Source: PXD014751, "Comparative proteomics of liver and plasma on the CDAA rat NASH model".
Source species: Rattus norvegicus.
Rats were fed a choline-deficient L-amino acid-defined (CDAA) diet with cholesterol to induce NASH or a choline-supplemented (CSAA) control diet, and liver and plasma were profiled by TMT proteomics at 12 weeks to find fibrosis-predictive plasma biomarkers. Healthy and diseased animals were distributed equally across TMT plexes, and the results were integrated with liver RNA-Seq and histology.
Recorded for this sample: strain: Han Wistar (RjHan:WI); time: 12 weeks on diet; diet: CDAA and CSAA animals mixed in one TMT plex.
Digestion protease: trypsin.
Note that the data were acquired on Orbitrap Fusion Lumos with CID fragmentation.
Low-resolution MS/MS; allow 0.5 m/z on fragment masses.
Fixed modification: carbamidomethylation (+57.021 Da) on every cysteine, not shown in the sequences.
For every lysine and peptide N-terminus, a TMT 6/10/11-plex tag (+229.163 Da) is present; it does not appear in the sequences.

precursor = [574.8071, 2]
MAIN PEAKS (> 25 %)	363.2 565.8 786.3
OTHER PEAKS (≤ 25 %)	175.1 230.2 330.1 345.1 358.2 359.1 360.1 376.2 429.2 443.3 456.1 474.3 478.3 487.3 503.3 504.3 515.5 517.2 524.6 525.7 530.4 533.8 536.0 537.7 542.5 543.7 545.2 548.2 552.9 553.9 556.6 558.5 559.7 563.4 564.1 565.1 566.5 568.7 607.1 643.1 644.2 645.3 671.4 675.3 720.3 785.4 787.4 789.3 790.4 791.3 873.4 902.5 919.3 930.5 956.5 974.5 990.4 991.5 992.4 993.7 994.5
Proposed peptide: QALEDSTR
Assignment confidence: 0.99
Modifications: only the fixed ones
Precursor error: -3.4 ppm
Matched intensity: 56%
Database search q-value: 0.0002
Measured neutral mass: 1147.600 Da
Residues whose order the peaks leave open: none
Marked peaks: 786.3: b5, 363.2: y3, 565.8: prec-H2O^2, 671.4: b4, 542.5: b3, 478.3: y4, 791.3: y7, 974.5: b7, 358.2: b1, 873.4: b6, 429.2: b2, 720.3: y6, 787.4: b5 M+1, 330.1: a1, 175.1: y1, 956.5: b7-H2O, 345.1: y3-H2O